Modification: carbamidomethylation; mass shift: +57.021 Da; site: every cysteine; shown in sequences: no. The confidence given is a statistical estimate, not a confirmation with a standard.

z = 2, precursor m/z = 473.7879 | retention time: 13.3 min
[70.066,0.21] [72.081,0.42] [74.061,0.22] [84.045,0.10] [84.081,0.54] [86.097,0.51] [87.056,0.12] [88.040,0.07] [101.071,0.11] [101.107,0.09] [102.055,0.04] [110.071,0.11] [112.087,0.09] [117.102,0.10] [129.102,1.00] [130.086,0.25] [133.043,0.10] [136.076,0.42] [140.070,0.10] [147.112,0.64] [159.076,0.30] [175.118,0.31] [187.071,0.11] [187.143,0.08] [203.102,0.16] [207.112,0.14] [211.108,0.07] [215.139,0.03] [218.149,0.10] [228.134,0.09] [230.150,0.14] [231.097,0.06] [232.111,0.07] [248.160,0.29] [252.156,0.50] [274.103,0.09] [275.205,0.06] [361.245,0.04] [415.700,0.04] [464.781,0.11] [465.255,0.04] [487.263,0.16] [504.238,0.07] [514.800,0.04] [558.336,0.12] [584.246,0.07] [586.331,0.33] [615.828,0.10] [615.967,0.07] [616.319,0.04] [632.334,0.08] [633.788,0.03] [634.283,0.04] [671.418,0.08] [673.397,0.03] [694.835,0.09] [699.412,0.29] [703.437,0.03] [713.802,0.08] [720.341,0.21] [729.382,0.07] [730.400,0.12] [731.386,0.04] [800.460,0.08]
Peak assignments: y1 +K at 147.112 | y2 +T at 248.160 | y3 +L at 361.245 | b5 at 487.263 | b6 +V at 586.331 | b7 +L at 699.412 | b8 +T at 800.460 | y1-H2O at 129.102 | y1-NH3 at 130.086 | y2-H2O at 230.150 | a6 at 558.336 | a7 at 671.418 | precursor-H2O²⁺ at 464.781 | immonium V at 72.081 | immonium T at 74.061 | immonium K-NH3 at 84.081 | immonium L/I at 86.097 | immonium K at 101.107 | immonium R-NH3 at 112.087
Candidate: RGTTAVLTK
Conf.: 0.95
Could also be: none close
PTMs: none
Formula: C40H75N13O13
Mass error: +0.5 ppm
Bonds covered: 4 of 8
From protein: Proteasome subunit beta (100121398, A0A7M7G7V8)
Location: 245-253
Organism: Nasonia vitripennis
Precursor neutral mass: 945.561 Da
Residues the ladder does not order: R1-A5

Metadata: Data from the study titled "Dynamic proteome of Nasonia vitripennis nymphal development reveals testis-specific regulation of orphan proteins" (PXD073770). Sampled organism(s): Nasonia vitripennis. Proteins were cut into peptides with trypsin. Source instrument: Q Exactive HF.